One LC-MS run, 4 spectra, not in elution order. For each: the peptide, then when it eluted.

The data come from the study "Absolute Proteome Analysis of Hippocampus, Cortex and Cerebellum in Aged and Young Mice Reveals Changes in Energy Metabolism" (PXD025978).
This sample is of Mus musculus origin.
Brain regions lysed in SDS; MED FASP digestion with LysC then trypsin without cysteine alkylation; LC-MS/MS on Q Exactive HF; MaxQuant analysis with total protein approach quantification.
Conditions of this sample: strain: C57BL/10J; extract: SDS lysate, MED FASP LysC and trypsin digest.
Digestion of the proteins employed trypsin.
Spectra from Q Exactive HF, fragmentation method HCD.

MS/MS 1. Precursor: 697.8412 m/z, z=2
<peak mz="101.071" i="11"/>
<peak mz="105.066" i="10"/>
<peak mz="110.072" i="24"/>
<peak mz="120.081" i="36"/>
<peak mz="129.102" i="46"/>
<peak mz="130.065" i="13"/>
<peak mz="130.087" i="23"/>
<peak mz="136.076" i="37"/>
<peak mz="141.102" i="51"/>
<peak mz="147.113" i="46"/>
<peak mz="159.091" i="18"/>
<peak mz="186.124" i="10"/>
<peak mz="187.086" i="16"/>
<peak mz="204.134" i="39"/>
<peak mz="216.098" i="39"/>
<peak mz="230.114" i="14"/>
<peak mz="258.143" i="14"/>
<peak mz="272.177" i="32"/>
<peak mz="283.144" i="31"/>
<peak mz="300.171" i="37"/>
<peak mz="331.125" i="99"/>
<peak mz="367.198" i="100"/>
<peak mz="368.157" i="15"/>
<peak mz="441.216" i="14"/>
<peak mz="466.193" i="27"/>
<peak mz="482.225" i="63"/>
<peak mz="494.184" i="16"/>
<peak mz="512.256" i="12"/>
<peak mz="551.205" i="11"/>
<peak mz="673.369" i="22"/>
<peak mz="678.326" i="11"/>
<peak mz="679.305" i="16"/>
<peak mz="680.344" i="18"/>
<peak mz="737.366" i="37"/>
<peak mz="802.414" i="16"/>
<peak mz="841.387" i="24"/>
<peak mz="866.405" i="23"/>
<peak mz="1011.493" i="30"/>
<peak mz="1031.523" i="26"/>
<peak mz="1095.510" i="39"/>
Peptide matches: {"LWTQEGPAAFM(ox)K": "99%"}
Labelled peaks: 101.071 Imm-Q | 120.081 Imm-F | 129.102 y1-H2O | 130.087 y1-NH3 | 147.113 y1 | 159.091 Imm-W | 272.177 a2 | 300.171 b2 | 441.216 y3 | 512.256 y4 | 673.369 y7-CH4SO | 680.344 y6 | 737.366 y7 | 802.414 y8-CH4SO | 866.405 y8 | 1031.523 y10-CH4SO | 1095.510 y10
RT: 66.9 min

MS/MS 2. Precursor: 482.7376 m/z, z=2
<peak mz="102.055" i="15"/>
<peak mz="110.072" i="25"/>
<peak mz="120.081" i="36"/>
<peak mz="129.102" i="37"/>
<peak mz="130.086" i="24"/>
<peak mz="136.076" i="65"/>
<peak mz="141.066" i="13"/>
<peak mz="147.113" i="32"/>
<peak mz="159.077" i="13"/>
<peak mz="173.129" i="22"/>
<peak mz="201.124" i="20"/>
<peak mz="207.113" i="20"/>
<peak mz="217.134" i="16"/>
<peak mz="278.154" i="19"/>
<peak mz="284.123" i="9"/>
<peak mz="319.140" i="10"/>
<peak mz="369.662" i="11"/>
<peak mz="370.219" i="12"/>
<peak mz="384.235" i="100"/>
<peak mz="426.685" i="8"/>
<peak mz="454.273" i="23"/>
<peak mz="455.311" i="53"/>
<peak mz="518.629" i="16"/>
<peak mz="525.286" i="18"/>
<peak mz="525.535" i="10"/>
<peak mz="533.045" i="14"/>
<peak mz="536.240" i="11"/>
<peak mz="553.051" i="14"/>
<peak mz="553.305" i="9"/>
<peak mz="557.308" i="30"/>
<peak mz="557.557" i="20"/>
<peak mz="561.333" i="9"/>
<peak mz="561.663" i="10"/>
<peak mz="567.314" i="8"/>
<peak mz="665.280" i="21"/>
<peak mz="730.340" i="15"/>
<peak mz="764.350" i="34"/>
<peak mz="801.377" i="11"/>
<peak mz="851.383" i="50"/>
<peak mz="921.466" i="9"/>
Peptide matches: {"LSVEEEMK": "99%"}
Labelled peaks: 102.055 Imm-E | 129.102 y1-H2O | 130.086 y1-NH3 | 147.113 y1 | 173.129 a2 | 201.124 b2 | 278.154 y2 | 536.240 y4 | 665.280 y5 | 764.350 y6 | 851.383 y7
RT: 43.2 min

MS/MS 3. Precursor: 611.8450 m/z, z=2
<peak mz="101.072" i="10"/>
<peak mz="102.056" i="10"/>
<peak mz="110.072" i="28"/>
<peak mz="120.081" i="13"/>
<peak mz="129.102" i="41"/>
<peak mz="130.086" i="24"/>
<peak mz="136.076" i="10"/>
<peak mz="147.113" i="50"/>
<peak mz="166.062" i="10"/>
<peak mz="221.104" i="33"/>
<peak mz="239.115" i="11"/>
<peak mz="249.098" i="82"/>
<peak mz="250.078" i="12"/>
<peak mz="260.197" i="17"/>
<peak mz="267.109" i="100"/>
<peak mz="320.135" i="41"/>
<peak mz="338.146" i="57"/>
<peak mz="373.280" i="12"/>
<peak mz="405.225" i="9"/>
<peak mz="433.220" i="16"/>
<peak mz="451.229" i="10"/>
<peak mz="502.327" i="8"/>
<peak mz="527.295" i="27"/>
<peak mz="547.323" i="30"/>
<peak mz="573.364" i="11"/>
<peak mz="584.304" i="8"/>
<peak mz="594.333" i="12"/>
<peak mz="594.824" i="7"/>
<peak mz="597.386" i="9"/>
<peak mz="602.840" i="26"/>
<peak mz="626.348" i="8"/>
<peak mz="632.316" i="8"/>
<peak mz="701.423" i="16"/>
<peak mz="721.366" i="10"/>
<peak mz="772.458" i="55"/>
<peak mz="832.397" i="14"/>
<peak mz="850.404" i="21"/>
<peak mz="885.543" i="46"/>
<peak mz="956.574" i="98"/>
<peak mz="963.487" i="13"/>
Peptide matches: {"EHALAQAELLK": "99%"}
Labelled peaks: 101.072 Imm-Q | 102.056 a1 | 110.072 Imm-H | 129.102 y1-H2O | 130.086 y1-NH3 | 147.113 y1 | 239.115 a2 | 249.098 b2-H2O | 260.197 y2 | 267.109 b2 | 320.135 b3-H2O | 338.146 b3 | 373.280 y3 | 433.220 b4-H2O | 451.229 b4 | 502.327 y4 | 547.323 y10 2+ | 573.364 y5 | 602.840 parent-H2O 2+ | 632.316 b6-H2O | 701.423 y6 | 721.366 b7 | 772.458 y7 | 832.397 b8-H2O | 850.404 b8 | 885.543 y8 | 956.574 y9 | 963.487 b9
RT: 49.1 min

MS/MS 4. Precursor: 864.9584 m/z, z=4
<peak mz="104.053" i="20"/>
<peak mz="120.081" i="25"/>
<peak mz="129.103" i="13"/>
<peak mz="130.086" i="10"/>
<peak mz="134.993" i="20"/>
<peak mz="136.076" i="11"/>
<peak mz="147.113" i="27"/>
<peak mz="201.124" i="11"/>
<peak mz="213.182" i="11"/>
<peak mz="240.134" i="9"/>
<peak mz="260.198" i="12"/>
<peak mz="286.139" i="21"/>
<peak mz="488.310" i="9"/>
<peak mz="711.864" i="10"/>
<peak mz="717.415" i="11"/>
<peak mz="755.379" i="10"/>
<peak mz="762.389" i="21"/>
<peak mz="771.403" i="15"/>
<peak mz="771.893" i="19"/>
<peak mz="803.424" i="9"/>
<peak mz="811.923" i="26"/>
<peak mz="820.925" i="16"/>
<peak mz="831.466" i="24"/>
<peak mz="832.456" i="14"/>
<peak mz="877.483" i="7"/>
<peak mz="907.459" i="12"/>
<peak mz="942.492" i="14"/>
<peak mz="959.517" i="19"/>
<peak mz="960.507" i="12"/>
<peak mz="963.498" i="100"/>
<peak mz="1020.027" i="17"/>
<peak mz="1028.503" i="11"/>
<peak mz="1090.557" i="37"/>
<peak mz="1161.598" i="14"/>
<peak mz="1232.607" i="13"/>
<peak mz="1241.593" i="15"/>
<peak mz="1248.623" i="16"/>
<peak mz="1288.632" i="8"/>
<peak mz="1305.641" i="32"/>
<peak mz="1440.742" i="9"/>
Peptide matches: {"LPSDVVEESARASVTVLGDILGSAMQNTQDLLK": "98%"}
Labelled peaks: 104.053 Imm-M | 129.103 y1-H2O | 130.086 y1-NH3 | 147.113 y1 | 201.124 int(VT) | 260.198 y2 | 286.139 int(LGD) | 488.310 y4 | 711.864 b14-H2O 2+ | 717.415 y6 | 762.389 b15-H2O 2+ | 771.403 b15 2+ | 811.923 b16-H2O 2+ | 820.925 b16 2+ | 831.466 y7 | 877.483 b17 2+ | 942.492 y8-NH3 | 959.517 y8 | 963.498 b19 2+ | 1020.027 b20 2+ | 1090.557 y9 | 1161.598 y10 | 1248.623 y11 | 1288.632 y12-NH3 | 1305.641 y12 | 1440.742 b14
RT: 106.6 min